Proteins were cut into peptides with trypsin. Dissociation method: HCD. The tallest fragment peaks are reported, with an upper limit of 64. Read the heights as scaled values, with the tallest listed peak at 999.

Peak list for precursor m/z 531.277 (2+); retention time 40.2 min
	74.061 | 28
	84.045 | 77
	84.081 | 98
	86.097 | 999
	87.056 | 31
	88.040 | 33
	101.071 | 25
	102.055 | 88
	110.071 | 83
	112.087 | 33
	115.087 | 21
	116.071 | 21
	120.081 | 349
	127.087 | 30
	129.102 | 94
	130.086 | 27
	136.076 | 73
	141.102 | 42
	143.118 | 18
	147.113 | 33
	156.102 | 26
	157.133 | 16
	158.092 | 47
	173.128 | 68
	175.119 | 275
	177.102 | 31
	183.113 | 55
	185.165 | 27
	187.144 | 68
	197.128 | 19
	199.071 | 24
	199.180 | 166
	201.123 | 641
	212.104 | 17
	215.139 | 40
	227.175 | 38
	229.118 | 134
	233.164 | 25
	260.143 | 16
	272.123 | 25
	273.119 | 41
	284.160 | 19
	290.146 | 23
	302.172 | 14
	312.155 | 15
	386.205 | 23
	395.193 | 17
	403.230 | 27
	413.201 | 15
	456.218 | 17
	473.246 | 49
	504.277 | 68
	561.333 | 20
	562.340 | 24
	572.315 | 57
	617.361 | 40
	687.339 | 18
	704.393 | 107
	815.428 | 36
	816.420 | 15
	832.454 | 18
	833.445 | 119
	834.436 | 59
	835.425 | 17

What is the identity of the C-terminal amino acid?
R = arginine.

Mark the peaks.
- 86.097: imm(L/I)
- 201.123: a2
- 175.119: y1
- 229.118: b2
- 704.393: y6
- 102.055: imm(E)
- 84.045: imm(E-H2O)
- 187.144: internal-LT-CO
- 504.277: y4
- 158.092: y1-NH3
- 273.119: y2-NH3
- 617.361: y5
- 215.139: internal-LT
- 815.428: y7-H2O
- 88.040: a1
- 112.087: imm(R-NH3)
- 74.061: imm(T)
- 403.230: y3
- 386.205: y3-NH3
- 290.146: y2
- 284.160: internal-SLT-H2O
- 197.128: internal-LT-H2O
- 302.172: internal-SLT

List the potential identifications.
DLESLTLDR
Certainty: 0.99

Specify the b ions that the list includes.
b2.